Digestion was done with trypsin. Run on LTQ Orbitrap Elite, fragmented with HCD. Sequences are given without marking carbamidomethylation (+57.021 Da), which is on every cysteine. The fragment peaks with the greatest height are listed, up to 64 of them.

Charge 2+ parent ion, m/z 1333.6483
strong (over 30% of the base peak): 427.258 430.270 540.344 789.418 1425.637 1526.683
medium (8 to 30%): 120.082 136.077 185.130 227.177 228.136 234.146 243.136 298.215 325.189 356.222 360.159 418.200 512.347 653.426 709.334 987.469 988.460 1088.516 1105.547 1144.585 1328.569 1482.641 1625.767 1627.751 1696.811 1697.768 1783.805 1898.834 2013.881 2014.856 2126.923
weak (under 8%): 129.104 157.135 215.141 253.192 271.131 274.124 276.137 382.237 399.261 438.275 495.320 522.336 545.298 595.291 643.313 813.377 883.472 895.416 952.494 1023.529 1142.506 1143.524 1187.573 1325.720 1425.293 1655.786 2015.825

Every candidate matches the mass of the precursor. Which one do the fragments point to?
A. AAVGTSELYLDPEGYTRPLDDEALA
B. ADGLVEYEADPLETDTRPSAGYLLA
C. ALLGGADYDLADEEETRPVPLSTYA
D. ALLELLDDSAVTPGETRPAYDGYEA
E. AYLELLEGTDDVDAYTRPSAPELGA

D, i.e. ALLELLDDSAVTPGETRPAYDGYEA.

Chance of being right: 0.99
Peak assignments: 136.077 Y immonium, 157.135 a2, 185.130 b2, 215.141 LE-CO internal, 227.177 LL internal, 243.136 LE internal, 298.215 b3, 356.222 LLE internal, 399.261 a4, 427.258 b4, 512.347 a5, 522.336 b5-H2O, 540.344 b5, 653.426 b6, 813.377 y15 2+, 883.472 b8, 952.494 b9-H2O, 1023.529 b10-H2O, 1105.547 b21-H2O 2+, 1142.506 y10, 1328.569 y12, 1425.637 y13, 1526.683 y14, 1625.767 y15, 1696.811 y16, 1783.805 y17, 1898.834 y18, 2013.881 y19, 2126.923 y20